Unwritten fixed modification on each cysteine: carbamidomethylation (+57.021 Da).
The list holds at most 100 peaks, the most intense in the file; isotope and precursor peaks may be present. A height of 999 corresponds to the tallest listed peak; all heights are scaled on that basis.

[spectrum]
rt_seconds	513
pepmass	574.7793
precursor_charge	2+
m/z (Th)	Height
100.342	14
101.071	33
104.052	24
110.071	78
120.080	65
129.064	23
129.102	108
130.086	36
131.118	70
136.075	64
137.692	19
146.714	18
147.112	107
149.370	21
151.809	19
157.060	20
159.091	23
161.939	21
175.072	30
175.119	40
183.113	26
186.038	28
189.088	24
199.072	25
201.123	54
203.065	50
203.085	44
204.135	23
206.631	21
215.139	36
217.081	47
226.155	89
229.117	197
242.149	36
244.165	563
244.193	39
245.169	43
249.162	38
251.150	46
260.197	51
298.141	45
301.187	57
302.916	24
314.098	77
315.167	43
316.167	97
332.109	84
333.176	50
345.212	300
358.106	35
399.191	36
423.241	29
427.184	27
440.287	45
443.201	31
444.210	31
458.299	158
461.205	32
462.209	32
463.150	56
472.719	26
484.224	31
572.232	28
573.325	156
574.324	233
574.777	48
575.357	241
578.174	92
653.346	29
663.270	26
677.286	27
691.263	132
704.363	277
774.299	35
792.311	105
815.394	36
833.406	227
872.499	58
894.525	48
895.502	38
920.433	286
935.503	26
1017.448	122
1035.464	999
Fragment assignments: imm. M = 104.052, y1-H2O = 129.102, y1-NH3 = 130.086, y1 = 147.112, internal-DS-CO = 175.072, internal-SE-CO = 189.088, internal-SE-H2O = 199.072, a2 = 201.123, internal-DS = 203.065, internal-IT = 215.139, internal-SE = 217.081, y2-H2O = 226.155, b2 = 229.117, y2 = 244.165, y2 isotope = 245.169, b3-H2O = 298.141, internal-DSE-H2O = 314.098, internal-DSE = 332.109, y3 = 345.212, b4-H2O = 427.184, y4-H2O = 440.287, y4 = 458.299, internal-MDIT = 461.205, internal-DSEM = 463.150, prec 2+ = 574.777, b6 = 691.263, y6 = 704.363, y7-H2O = 815.394, y7 = 833.406, y8 = 920.433, y9-H2O = 1017.448, y9 = 1035.464
Sequence: LDSEMDITPK 0.99
Molecular formula: C48H81N11O19S | Matched intensity: 63% | Bonds covered: 8 of 9 | Observed mass: 1147.544 Da

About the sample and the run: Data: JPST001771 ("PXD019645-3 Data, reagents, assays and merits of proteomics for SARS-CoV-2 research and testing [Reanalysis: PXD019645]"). Sample details: material: cells. Digestion protease: trypsin. Data were collected on Orbitrap Fusion Lumos.